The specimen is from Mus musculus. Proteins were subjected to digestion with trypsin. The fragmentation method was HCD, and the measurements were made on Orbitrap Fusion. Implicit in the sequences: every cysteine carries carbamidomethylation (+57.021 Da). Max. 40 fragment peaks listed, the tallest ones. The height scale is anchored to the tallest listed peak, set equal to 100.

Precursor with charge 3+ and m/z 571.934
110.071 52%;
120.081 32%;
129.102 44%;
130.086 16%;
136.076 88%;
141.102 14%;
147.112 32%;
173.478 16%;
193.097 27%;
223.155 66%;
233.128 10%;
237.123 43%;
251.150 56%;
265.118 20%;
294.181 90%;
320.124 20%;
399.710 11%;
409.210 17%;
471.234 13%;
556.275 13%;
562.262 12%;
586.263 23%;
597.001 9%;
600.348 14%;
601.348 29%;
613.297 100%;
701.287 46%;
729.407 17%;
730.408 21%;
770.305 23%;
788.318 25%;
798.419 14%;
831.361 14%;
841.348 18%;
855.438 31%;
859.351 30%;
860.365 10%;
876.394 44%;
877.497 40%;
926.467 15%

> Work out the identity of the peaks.
147.112 -> y1 +K, 294.181 -> y2 +F, 409.210 -> y3 +D, 556.275 -> y4 +F, 613.297 -> y5 +G, 855.438 -> y6 +K[GG], 926.467 -> y7 +A, 251.150 -> b2 +HI, 471.234 -> b4 +GY, 586.263 -> b5 +D, 701.287 -> b6 +D, 788.318 -> b7 +S, 859.351 -> b8 +A, 129.102 -> y1-H2O, 130.086 -> y1-NH3, 770.305 -> b7-H2O, 841.348 -> b8-H2O, 223.155 -> a2, 831.361 -> a8, 320.124 -> GFD internal, 562.262 -> K[GG]GFD internal, 110.071 -> H immonium, 120.081 -> F immonium, 136.076 -> Y immonium

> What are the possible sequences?
HIGYDDSAK[GG]GFDFK (confident, 99%)